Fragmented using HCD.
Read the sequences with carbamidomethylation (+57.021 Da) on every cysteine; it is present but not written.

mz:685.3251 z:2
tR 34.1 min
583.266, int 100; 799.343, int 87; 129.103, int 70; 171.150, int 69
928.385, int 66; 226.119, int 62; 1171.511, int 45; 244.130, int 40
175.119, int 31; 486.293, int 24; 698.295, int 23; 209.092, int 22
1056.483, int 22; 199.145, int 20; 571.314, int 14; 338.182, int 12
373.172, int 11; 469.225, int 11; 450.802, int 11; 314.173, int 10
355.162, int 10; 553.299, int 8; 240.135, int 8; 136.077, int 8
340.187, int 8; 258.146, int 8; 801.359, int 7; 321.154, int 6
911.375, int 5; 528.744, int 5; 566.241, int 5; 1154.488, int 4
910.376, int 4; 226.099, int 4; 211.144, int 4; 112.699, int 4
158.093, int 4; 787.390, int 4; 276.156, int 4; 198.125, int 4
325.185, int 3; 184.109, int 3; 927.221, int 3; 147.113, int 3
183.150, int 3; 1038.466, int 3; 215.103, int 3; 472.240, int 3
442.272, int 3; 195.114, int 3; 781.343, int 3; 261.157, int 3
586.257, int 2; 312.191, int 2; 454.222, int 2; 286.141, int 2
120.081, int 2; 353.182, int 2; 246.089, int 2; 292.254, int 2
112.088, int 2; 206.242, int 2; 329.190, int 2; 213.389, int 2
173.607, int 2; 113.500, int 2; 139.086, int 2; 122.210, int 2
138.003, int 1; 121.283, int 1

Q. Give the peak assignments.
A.
- 175.119: y1
- 338.182: y2
- 469.225: y3
- 583.266: y4
- 698.295: y5
- 799.343: y6
- 928.385: y7
- 1056.483: y8
- 528.744: y8++
- 1171.511: y9
- 586.257: y9++
- 199.145: b2
- 314.173: b3
- 442.272: b4
- 571.314: b5
- 787.390: b7
- 158.093: y1-NH3
- 321.154: y2-NH3
- 566.241: y4-NH3
- 910.376: y7-H2O
- 1038.466: y8-H2O
- 1154.488: y9-NH3
- 553.299: b5-H2O
- 171.150: a2
- 215.103: internal VD
- 240.135: internal KE-H2O
- 244.130: internal DK
- 246.089: internal NM
- 258.146: internal KE
- 355.162: internal DKE-H2O
- 373.172: internal DKE
- 472.240: internal VDKE
- 112.088: Imm-R-NH3
- 136.077: Imm-Y

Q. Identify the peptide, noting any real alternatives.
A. VVDKETDNMYR 0.99

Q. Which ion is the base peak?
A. The ion observed at m/z 583.266 is y4. It represents the last 4 residues (NMYR), charge 1+.

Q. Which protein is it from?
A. Na(+)/H(+) exchange regulatory cofactor NHE-RF3 (PDZK1, Q5T2W1), residues 319 to 329 (not unique: other genes encoding it, 1).

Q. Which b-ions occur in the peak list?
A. b2, b3, b4, b5 and b7.